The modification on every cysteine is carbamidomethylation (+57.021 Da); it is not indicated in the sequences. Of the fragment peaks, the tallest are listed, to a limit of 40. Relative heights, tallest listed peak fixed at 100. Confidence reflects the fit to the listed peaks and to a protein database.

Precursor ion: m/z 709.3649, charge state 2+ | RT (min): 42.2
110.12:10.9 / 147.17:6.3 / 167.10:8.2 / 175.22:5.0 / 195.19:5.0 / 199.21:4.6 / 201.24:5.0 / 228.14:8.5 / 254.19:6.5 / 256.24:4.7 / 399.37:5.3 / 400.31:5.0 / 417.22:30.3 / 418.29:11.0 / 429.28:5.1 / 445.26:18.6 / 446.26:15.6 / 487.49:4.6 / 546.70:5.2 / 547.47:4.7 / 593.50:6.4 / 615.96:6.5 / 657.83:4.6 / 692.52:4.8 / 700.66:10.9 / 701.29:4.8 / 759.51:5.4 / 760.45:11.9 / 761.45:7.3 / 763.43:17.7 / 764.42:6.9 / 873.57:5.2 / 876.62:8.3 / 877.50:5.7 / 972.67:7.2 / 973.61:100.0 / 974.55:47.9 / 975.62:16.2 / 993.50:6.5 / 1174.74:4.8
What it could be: {"YSGHPLGLFPSSR": 0.99}
Formula: C65H96N18O18
Monoisotopic mass: 1416.7150 Da
Explained intensity: 66%
Protein: Urocanate hydratase (UROC1, Q96N76)
Protein positions: 157-169
Neutral mass: 1416.715 Da
Annotated peaks:
  973.61 y9
  974.55 y9 M+1
  417.22 a4
  445.26 b4
  763.43 y7
  446.26 y4
  700.66 precursor-18^2
  110.12 imm(H)
  876.62 y8
  972.67 b9
  764.42 y7 M+1
  593.50 y5
  877.50 y8 M+1
  429.28 y4-17
  175.22 y1
  487.49 y9^2

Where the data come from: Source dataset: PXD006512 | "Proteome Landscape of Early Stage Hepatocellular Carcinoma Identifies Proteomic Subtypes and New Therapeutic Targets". Organism: Homo sapiens. Proteins were subjected to digestion with trypsin. The mass spectrometer used was Orbitrap Fusion, with HCD as the fragmentation method. Fragment m/z values are accurate only to about 0.5.